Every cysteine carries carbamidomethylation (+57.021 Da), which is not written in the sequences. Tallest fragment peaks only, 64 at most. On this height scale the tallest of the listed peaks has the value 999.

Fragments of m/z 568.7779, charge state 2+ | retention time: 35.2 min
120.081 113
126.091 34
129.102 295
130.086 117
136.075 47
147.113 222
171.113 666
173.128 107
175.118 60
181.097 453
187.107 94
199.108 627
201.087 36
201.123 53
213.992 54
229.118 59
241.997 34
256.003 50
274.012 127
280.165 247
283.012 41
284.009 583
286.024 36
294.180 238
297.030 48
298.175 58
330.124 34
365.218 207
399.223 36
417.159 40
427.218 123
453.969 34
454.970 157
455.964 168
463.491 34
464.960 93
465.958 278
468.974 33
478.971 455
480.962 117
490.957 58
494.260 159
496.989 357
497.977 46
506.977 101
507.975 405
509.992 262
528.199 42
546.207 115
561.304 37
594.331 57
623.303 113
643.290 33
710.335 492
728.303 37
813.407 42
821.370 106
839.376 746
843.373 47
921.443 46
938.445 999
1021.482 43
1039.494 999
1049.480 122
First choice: PTVESEEAFK (confidence 0.99)
Modified residues: none
Monoisotopic mass: 1135.5397 Da
Precursor error: +1.3 ppm
Explained intensity: 63%
Bonds covered: 9 of 9
From protein: Mortality factor 4-like protein 2 (MORF4L2, Q15014)
Species: Homo sapiens
Neutral mass: 1135.541 Da
What each peak is: imm F 120.081 | y(1)-H2O+ 129.102 | y(1)-NH3+ 130.086 | y(1)+ 147.113 | a(2)+ 171.113 | int(TV-CO) 173.128 | b(2)-H2O+ 181.097 | b(2)+ 199.108 | int(EA) 201.087 | int(TV) 201.123 | int(VE) 229.118 | b(3)-H2O+ 280.165 | y(2)+ 294.180 | b(3)+ 298.175 | y(3)+ 365.218 | a(4)+ 399.223 | int(SEEA) 417.159 | b(4)+ 427.218 | y(4)+ 494.260 | y(5)+ 623.303 | b(6)+ 643.290 | y(6)+ 710.335 | y(7)-H2O+ 821.370 | y(7)+ 839.376 | b(8)+ 843.373 | y(8)+ 938.445 | y(9)-H2O+ 1021.482 | y(9)+ 1039.494

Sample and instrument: The sample was prepared from Homo sapiens. Fragmentation | HCD.